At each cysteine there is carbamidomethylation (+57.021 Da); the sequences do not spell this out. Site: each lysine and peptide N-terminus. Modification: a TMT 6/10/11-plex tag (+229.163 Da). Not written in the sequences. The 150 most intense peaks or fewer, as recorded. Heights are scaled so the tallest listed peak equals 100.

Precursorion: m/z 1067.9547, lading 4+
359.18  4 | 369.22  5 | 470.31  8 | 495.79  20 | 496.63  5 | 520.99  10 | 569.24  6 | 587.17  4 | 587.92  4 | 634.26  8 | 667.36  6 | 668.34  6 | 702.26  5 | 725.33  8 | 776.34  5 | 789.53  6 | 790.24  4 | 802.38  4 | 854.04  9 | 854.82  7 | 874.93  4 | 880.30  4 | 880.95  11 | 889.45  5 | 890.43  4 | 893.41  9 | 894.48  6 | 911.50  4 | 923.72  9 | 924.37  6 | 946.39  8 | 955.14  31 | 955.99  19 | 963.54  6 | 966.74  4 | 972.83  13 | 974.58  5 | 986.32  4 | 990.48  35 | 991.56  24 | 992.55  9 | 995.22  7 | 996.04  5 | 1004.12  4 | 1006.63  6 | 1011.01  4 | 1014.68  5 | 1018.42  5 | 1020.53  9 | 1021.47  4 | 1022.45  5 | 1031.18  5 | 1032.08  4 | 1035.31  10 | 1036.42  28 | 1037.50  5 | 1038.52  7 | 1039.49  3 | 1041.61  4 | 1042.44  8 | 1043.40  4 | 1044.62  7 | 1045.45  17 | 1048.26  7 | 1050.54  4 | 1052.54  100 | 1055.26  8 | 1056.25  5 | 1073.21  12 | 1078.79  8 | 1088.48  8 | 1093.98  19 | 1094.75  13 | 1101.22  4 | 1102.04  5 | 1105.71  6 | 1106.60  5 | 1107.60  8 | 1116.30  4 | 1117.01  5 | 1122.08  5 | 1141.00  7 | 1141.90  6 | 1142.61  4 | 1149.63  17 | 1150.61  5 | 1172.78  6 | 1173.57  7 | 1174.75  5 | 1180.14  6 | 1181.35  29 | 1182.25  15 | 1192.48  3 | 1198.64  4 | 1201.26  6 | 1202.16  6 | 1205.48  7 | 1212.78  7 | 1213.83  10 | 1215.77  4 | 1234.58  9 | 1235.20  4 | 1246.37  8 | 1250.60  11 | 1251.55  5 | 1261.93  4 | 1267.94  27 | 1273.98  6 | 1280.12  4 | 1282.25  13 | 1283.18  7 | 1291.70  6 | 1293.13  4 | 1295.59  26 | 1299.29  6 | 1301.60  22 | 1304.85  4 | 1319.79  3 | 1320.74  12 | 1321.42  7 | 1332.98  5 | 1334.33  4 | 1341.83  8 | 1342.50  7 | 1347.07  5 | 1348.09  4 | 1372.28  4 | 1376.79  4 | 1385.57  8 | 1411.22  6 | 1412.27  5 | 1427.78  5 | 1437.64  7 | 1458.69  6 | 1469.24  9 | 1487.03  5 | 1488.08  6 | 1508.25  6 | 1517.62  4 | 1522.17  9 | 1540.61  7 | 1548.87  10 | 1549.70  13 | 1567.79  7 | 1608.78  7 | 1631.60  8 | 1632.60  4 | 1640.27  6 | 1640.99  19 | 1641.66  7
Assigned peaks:
- y3, 369.22
- y4, 470.31
- y9++, 495.79
- b3, 634.26
- b5, 802.38
- b12++, 854.04
- b6, 889.45
- b6 isotope, 890.43
- y8, 893.41
- y8 isotope, 894.48
- b21+++, 923.72
- b14++, 955.14
- y9, 990.48
- y9 isotope, 991.56
- b15++, 1035.31
- b7, 1036.42
- b7 isotope, 1037.50
- y18++, 1052.54
- y27+++, 1078.79
- b25+++, 1093.98
- b8, 1173.57
- b8 isotope, 1174.75
- y20++, 1181.35
- y22++, 1282.25
- y26++, 1548.87
- a11, 1549.70
Proposed peptide: MCIPASFHCDEESDCPDRSDEFGCM[+15.9949]PPQVVTPPR
How sure: moderate, 70%
Other possibilities: MCIPASFHCDEESDCP[+15.9949]DRSDEFGCMPPQVVTPPR, very weak, 30%
The site of the modification is ambiguous.
Taxon: Homo sapiens

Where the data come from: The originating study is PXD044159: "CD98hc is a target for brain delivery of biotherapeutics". The material is from Homo sapiens. For digestion, trypsin was used. Precursors were fragmented using CID; instrument: Orbitrap Fusion. Fragment tolerance: 0.5 m/z.